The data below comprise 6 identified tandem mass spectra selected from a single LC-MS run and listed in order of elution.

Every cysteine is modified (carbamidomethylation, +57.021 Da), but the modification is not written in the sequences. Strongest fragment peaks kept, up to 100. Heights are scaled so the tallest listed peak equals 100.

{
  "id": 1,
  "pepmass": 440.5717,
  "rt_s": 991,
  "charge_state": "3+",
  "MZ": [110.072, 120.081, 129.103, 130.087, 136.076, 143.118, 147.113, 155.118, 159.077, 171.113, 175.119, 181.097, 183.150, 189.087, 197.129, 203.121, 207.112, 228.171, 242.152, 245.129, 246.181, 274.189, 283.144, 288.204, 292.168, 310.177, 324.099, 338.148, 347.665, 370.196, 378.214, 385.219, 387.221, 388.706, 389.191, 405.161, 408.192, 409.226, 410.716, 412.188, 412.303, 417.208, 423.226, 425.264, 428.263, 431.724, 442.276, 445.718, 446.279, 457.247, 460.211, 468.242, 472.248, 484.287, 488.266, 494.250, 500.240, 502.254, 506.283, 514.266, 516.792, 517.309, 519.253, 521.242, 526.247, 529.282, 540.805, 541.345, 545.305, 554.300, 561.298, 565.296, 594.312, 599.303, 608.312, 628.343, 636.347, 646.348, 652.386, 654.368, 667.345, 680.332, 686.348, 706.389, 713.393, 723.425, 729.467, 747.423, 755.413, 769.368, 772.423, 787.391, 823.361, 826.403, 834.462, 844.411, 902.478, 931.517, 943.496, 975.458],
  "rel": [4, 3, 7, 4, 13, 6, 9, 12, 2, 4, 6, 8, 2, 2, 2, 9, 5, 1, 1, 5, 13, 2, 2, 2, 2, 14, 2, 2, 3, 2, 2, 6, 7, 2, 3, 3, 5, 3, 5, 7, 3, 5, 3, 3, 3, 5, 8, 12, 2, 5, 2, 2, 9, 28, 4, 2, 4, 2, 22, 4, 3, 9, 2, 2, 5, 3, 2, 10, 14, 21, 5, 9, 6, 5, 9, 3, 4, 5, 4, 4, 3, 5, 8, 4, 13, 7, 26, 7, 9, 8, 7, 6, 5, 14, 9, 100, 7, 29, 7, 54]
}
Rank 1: VMGTSDVRLDVK
Probability correct: 90%
Peaks accounted for:
ion	m/z
y8	931.52
y6	729.47
y10 2+	545.31
y2	246.18
a2	203.12
y1	147.11
y1-H2O	129.10
y1-NH3	130.09
y9 2+	516.79
b4	389.19
y2-H2O	228.17

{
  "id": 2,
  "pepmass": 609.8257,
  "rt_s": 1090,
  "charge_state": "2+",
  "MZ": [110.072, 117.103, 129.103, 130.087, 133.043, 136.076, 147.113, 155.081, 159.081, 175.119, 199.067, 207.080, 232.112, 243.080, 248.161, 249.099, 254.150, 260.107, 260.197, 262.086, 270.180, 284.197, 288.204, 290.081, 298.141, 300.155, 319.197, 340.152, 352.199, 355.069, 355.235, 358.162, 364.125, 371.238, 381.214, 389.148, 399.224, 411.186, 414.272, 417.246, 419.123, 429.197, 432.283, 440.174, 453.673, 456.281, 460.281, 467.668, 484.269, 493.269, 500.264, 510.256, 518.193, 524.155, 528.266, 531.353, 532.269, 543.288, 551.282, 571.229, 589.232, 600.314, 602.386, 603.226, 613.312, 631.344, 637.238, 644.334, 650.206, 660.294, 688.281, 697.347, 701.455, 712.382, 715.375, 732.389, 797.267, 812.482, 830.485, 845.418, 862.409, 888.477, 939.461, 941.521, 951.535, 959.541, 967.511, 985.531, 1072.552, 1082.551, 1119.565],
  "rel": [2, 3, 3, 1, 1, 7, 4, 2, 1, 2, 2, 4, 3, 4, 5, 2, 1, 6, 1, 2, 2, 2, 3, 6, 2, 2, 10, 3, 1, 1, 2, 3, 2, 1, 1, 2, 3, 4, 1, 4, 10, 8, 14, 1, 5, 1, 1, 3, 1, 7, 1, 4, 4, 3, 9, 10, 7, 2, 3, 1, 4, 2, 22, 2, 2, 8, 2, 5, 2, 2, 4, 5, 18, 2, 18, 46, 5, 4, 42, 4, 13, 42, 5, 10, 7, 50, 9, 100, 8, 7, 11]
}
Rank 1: VCEEVAVIATK
Probability correct: 99%
Peaks accounted for:
ion	m/z
y9	959.54
y6	602.39
y7	701.46
y4	432.28
y10	1119.57
y3	319.20
CEE internal	419.12
y5	531.35
y9-H2O	941.52
EEVA internal	429.20
b2	260.11
y2	248.16
y8-H2O	812.48
y1	147.11
b4	518.19
y1-H2O	129.10
EEV-H2O internal	340.15
a2	232.11
y10-H2O 2+	551.28
EEV internal	358.16
EVAV internal	399.22
b3	389.15
EVA internal	300.16
AVIA internal	355.24
VAV internal	270.18
AVI internal	284.20
immonium C(cam)	133.04
y1-NH3	130.09
y4-H2O	414.27
Further peaks fit a co-eluting peptide: M[Oxidation]SPGVTVDELR, 2+, precursor 610.30. Ions: y1 175.12, y2 288.20, y3 417.25, y4 532.27, y5 631.34, y6 732.39, y8 888.48, y9 985.53

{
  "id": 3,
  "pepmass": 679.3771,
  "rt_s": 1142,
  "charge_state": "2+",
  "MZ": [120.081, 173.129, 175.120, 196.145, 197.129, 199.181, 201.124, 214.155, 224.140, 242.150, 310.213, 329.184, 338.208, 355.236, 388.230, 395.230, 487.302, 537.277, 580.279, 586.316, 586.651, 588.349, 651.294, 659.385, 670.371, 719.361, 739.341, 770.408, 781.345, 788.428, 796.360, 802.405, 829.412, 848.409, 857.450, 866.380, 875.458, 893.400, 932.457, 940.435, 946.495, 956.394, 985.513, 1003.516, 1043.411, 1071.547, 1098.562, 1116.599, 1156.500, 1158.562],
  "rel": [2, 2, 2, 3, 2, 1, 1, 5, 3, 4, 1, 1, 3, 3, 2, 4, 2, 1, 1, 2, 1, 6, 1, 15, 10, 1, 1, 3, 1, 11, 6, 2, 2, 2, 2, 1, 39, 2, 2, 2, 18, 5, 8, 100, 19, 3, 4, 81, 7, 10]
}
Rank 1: QLIGASEATVVNR
Probability correct: 99%
Peaks accounted for:
ion	m/z
y10	1003.52
y11	1116.60
y8	875.46
y9	946.50
y6	659.39
y7	788.43
p-H2O 2+	670.37
y10-H2O	985.51
y5	588.35
a2	214.16
b2	242.15
b4-NH3	395.23
b3-NH3	338.21
b8	770.41
b2-H2O	224.14
b3	355.24
y8-H2O	857.45
y1	175.12
y4	487.30
TV-CO internal	173.13
y3	388.23
TV internal	201.12
IGAS internal	329.18

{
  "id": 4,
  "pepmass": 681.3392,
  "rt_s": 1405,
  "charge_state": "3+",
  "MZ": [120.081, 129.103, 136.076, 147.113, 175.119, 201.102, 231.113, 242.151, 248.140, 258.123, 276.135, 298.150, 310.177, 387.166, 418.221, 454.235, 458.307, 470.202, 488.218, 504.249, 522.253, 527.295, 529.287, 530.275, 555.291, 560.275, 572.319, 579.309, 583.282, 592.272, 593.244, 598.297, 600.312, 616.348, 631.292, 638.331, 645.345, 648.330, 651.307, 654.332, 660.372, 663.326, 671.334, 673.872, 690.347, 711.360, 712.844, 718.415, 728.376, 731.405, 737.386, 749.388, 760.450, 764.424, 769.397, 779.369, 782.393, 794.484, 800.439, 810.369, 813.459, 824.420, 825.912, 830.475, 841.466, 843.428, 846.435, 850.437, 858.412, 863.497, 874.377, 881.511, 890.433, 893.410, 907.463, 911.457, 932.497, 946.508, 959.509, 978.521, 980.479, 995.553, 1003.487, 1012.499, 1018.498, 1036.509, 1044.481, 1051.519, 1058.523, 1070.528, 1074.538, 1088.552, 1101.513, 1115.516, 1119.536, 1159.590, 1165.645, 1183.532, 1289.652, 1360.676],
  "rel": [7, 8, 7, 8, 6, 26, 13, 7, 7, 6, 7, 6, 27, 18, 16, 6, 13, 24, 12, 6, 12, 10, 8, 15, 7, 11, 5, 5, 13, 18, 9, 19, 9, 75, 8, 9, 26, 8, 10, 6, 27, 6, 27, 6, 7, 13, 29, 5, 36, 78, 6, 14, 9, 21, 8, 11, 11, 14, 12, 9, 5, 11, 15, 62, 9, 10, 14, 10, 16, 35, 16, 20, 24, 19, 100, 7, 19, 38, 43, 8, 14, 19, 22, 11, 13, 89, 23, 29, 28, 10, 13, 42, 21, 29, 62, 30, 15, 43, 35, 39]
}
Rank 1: QFQTIAGLM[Oxidation]EGTARPDYK
Probability correct: 99%
Peaks accounted for:
ion	m/z
y8	907.46
y9	1036.51
y10-CH4SO	1119.54
y10	1183.53
y13-CH4SO	1360.68
b7-H2O	728.38
y12-CH4SO	1289.65
y13 2+	712.84
y2	310.18
y8-NH3	890.43
b3-NH3	387.17
y10 2+	592.27
b16-NH3 2+	858.41
y6	749.39
y9-H2O	1018.50
y4	522.25
b4-NH3	488.22
y10-CH4SO 2+	560.28
y7	850.44
b5-H2O	600.31
b8-H2O	841.47
y14 2+	769.40
y1-H2O	129.10
y1	147.11
immonium F	120.08
IAG internal	242.15
immonium Y	136.08
b2	276.14
a2	248.14
y14-CH4SO 2+	737.39
y4-H2O	504.25
y8 2+	454.24
b2-H2O	258.12

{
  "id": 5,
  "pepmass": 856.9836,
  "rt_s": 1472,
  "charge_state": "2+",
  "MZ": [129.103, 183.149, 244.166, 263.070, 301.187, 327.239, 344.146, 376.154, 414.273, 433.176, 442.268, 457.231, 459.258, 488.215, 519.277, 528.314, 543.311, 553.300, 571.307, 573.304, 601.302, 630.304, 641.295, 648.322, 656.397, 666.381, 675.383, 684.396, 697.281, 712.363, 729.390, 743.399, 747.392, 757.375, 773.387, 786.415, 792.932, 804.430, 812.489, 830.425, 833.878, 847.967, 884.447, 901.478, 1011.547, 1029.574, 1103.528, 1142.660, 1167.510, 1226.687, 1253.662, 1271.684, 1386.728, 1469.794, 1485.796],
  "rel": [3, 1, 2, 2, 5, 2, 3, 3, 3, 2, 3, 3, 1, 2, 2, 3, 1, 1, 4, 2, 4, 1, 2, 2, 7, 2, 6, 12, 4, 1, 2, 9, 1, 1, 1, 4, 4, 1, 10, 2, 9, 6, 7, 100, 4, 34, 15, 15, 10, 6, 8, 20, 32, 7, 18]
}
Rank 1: KVVDELKPEFNLGPK
Probability correct: 99%
Peaks accounted for:
ion	m/z
y8	901.48
y9	1029.57
y12	1386.73
y11	1271.68
y13	1485.80
y10	1142.66
b6	684.40
b7	812.49
y13 2+	743.40
b13	1469.79
y8-NH3	884.45
a6	656.40
y6	675.38
y3	301.19
y7-H2O	786.42
y14 2+	792.93
b5	571.31
PEFNL internal	601.30
VDEL internal	457.23
VDE internal	344.15
y4	414.27
y1-H2O	129.10
b4	442.27
y5	528.31
y2	244.17
b6-H2O	666.38
PEFN internal	488.22
b3	327.24
b5-H2O	553.30
y7	804.43
a5	543.31

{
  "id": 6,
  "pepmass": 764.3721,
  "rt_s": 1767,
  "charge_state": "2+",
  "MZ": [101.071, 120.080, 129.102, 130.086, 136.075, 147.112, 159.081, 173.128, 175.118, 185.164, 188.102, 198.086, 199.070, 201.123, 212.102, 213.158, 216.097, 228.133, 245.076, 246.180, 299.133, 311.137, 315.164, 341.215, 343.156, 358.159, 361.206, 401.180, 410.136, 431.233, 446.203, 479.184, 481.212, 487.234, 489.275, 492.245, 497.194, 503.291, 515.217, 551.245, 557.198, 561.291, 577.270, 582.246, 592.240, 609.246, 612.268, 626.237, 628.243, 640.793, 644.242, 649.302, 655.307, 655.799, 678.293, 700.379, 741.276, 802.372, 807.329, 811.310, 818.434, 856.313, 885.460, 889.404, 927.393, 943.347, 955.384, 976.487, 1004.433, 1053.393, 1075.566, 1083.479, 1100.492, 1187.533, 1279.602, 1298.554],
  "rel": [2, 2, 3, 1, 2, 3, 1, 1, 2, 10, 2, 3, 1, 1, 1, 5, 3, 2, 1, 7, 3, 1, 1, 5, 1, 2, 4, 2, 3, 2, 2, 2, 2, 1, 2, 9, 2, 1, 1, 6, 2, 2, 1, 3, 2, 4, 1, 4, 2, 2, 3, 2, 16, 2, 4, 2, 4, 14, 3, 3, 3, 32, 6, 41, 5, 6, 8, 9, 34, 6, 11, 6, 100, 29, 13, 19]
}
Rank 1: LVQSPNSFYMDVK
Probability correct: 99%
Peaks accounted for:
ion	m/z
y9	1100.49
y7	889.40
y10	1187.53
y11-NH3	1298.55
y5	655.31
y6	802.37
a2	185.16
y4	492.25
y2	246.18
y9-NH3	1083.48
b2	213.16
b3	341.22
y3	361.21
QS internal	216.10
YMD internal	410.14
QS-H2O internal	198.09
SPN internal	299.13
y1	147.11
y1-H2O	129.10
VQ internal	228.13
QS-CO internal	188.10
immonium Q	101.07
immonium F	120.08
PNSF internal	446.20
FYMD internal	557.20
immonium Y	136.08
VQS internal	315.16
PN internal	212.10
FY internal	311.14
y1-NH3	130.09

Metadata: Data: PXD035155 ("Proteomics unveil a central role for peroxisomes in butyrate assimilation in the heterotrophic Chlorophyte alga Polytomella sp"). The analysed material came from Polytomella sp. SAG 198.80. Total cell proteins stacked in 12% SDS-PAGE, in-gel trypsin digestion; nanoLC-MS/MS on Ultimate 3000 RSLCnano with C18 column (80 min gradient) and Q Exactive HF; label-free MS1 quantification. Digested with trypsin. Mass spectrometer: Q Exactive HF.